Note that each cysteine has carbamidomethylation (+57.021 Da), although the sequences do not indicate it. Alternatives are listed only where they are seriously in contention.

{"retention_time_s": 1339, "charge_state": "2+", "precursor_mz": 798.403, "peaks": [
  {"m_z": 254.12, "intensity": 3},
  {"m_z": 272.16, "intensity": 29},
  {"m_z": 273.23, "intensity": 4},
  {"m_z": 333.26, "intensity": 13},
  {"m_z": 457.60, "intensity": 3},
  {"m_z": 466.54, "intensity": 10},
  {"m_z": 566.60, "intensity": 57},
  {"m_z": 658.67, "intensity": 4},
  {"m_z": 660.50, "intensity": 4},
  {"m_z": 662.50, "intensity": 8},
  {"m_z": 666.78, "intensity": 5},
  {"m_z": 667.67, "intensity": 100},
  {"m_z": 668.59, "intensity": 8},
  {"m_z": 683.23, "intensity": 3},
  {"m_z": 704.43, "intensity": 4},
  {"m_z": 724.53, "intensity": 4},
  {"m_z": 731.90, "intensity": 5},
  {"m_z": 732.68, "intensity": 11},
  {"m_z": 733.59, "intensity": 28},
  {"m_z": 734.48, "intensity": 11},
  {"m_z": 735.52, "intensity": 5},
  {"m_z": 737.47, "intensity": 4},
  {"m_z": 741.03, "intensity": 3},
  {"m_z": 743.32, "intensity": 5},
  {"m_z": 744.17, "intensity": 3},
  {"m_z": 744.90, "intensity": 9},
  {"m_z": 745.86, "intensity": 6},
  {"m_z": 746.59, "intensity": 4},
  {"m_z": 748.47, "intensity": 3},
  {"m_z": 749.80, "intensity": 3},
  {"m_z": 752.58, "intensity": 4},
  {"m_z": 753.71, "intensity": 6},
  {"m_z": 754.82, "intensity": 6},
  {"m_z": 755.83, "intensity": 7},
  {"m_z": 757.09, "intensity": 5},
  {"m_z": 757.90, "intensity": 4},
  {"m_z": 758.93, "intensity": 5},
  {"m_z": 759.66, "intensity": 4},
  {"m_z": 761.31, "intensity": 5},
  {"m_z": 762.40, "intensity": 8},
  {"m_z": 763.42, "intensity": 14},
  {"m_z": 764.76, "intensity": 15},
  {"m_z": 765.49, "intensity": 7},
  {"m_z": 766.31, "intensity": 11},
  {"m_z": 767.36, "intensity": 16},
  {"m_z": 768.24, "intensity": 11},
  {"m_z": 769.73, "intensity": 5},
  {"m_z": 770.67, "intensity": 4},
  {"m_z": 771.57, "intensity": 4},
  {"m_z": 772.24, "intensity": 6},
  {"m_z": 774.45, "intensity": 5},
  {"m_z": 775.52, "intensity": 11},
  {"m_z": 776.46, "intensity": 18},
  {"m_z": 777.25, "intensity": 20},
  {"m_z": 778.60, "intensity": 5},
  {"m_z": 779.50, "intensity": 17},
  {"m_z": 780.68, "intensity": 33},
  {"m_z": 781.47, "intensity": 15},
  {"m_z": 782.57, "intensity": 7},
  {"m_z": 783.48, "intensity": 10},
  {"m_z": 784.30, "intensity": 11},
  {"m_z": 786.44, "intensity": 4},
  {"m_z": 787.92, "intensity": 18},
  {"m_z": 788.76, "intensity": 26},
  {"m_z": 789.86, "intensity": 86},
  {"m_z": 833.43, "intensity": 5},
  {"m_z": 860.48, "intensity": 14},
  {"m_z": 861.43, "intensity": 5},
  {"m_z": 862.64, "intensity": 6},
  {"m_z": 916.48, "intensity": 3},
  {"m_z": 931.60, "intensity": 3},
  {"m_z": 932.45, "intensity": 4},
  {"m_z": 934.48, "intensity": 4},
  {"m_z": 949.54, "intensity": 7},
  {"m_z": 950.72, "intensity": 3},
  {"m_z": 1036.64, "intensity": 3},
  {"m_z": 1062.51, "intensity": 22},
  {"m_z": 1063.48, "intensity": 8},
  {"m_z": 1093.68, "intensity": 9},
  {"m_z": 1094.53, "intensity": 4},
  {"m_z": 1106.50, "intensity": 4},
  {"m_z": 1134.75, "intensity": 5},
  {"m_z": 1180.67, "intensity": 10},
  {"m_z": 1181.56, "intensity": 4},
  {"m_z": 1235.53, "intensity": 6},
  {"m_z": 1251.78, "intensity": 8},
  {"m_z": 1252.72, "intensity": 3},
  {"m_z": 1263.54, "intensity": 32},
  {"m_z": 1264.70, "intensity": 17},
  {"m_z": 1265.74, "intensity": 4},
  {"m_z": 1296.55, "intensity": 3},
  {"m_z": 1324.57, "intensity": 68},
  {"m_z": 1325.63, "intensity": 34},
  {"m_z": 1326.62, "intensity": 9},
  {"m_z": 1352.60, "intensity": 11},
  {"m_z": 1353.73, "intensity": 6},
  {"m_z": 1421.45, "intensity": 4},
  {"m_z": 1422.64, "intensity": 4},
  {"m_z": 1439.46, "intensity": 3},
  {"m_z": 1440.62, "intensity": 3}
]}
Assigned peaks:
m/z 333.26: y3 +GTR
m/z 662.50: y6 +SLE
m/z 763.42: y7 +T
m/z 949.54: y9 +SV
m/z 1036.64: y10 +S
m/z 1093.68: y11 +G
m/z 1180.67: y12 +S
m/z 1251.78: y13 +A
m/z 1352.60: y14 +T
m/z 833.43: b9
m/z 934.48: b10 +T
m/z 1134.75: b12 +SL
m/z 1263.54: b13 +E
m/z 931.60: y9-H2O
m/z 932.45: y9-NH3
m/z 916.48: b10-H2O
m/z 789.86: prec-H2O^2+
m/z 950.72: y9 M+1
m/z 1094.53: y11 M+1
m/z 1181.56: y12 M+1
m/z 1252.72: y13 M+1
m/z 1264.70: b13 M+1
m/z 1353.73: y14 M+1
Peptide: SRTASGSSVTSLEGTR
Posterior probability: 99%
Formula: C62H110N22O27
Theoretical neutral mass: 1594.7911 Da
Bond coverage: 10 of 15
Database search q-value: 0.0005
Source protein: Protein NDRG1 (Ndrg1, Q62433)
Residues the ladder does not order: S1-R2, S8-V9, S11-L12, G14-R16

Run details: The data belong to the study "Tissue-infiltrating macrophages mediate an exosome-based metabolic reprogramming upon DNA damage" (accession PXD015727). The sample was taken from Mus musculus. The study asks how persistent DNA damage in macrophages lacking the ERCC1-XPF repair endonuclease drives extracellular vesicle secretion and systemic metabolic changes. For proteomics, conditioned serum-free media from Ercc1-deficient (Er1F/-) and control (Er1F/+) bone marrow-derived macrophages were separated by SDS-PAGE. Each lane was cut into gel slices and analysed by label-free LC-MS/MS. Conditions of this sample: run type: fraction series; material: bone marrow-derived macrophage conditioned medium; medium: serum-free medium; time: 24 hours culture; extract: SDS-PAGE gel slices, in-gel trypsin digest. Enzyme used for proteolysis: trypsin. Note that the instrument was LTQ Orbitrap. Fragments were measured at unit resolution, so match them within 0.5 m/z.